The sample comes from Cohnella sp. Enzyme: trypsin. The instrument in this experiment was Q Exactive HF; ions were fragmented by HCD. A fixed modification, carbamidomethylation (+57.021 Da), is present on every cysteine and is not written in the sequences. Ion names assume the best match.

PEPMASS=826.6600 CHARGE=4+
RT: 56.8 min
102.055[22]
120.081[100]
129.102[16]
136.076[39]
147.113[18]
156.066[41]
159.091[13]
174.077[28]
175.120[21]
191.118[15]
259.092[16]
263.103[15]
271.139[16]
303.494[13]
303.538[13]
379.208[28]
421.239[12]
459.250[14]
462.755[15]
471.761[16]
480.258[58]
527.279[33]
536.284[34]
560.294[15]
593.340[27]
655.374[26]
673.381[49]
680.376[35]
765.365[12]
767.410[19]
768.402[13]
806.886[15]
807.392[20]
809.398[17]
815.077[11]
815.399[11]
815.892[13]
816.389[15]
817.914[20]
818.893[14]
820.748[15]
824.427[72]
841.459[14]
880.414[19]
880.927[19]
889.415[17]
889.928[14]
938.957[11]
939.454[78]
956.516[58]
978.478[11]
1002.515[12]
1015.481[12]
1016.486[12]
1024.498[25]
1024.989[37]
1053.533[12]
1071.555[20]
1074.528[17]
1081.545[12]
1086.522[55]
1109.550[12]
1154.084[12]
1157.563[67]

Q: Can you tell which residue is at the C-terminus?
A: Arginine (R)

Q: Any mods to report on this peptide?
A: The answer is no.

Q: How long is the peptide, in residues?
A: Length: 31 residues.

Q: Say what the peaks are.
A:
m/z 102.055: Imm-E
m/z 120.081: Imm-F
m/z 175.120: y1
m/z 263.103: int FD
m/z 271.139: int VNG
m/z 379.208: y3
m/z 421.239: b8 2+
m/z 459.250: b4
m/z 462.755: b9-H2O 2+
m/z 471.761: b9 2+
m/z 480.258: y4
m/z 527.279: b10-H2O 2+
m/z 536.284: b10 2+
m/z 560.294: b5
m/z 593.340: y5
m/z 655.374: b6-H2O
m/z 673.381: b6
m/z 680.376: y6
m/z 765.365: b14 2+
m/z 767.410: y7
m/z 806.886: b15-H2O 2+
m/z 807.392: y8-NH3
m/z 815.892: b15 2+
m/z 816.389: b15 2+ iso1
m/z 824.427: y8
m/z 841.459: b8
m/z 880.414: b16-H2O 2+
m/z 889.415: b16 2+
m/z 938.957: b17 2+
m/z 939.454: y9
m/z 1015.481: b19-H2O 2+
m/z 1024.498: b19 2+
m/z 1053.533: b10-H2O
m/z 1071.555: b10
m/z 1086.522: y10
m/z 1109.550: b21 2+
m/z 1157.563: y11

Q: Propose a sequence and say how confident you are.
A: AHHITLPATEVDEDTFVNGVAFDGSSITGFR
Estimated probability: 0.99

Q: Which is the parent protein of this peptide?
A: Glutamine synthetase (glnA, A0ABT6TCY0, Cohnella hashimotonis), residues 29 to 59.

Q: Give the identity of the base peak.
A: At m/z 120.081: Imm-F, corresponding to the immonium ion of phenylalanine.

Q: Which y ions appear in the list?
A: y1, y3, y4, y5, y6, y7, y8, y9, y10 and y11.

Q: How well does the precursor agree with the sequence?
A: Computed m/z 826.6534, giving +8.0 ppm error.